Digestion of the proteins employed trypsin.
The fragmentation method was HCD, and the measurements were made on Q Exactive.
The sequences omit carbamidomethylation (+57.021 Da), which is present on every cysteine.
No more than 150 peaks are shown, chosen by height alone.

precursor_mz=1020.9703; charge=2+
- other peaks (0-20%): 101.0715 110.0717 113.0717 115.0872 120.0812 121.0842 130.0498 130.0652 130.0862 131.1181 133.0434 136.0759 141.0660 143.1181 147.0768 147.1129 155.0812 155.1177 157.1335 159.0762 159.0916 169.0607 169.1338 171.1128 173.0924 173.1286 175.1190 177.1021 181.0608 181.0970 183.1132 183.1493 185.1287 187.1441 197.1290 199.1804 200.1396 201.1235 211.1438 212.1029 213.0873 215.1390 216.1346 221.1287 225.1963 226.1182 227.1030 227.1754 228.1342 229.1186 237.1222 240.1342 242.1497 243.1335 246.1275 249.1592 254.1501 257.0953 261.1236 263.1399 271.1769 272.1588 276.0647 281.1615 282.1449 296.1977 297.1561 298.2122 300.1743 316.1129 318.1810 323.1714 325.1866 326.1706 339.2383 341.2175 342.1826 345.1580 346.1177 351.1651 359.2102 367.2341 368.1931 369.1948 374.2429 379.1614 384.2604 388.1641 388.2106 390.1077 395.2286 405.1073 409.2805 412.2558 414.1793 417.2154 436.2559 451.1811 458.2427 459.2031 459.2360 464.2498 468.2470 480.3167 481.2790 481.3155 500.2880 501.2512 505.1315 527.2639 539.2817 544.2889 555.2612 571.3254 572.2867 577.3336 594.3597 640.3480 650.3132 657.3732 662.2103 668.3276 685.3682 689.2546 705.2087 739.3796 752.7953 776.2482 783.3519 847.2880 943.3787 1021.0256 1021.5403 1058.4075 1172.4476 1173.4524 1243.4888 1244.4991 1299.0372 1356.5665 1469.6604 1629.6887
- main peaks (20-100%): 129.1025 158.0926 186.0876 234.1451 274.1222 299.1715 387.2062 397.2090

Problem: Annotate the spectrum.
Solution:
y1 147.1129
y2 234.1451
y3 397.2090
y4 468.2470
y5 539.2817
y6 668.3276
y7 783.3519
y8 943.3787
y9 1058.4075
y10 1172.4476
y11 1243.4888
y12 1356.5665
y13 1469.6604
y14 1629.6887
b2 186.0876
b3 299.1715
b4 412.2558
b5 572.2867
b6 685.3682
y1-H2O 129.1025
y1-NH3 130.0862
y2-H2O 216.1346
y6-H2O 650.3132
b2-NH3 169.0607
b3-H2O 281.1615
b3-NH3 282.1449
b4-NH3 395.2286
b5-NH3 555.2612
a2 158.0926
a3 271.1769
a4 384.2604
a5 544.2889
a6 657.3732
internal AL-CO 157.1335
internal AL 185.1287
internal LL-CO 199.1804
internal LL 227.1754
internal LC-CO 246.1275
internal LC 274.1222
internal DC 276.0647
internal ALL 298.2122
internal DEA 316.1129
internal LLC 387.2062
internal NDC 390.1077
internal CDE 405.1073
internal ALLC 458.2427
internal LLCI 500.2880
internal NDCD 505.1315
immonium C(cam) 133.0434
immonium Y 136.0759
b3 M+1 300.1743
internal LLC M+1 388.2106
y10 M+1 1173.4524
y11 M+1 1244.4991

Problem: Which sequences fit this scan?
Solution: NALLCILANDCDEAAYSK
Match confidence: confident

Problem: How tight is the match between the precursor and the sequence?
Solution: Since the calculated m/z is 1020.9719, the error works out to -1.6 ppm.

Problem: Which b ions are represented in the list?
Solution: b2, b3, b4, b5 and b6.

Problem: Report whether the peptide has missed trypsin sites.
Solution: Zero.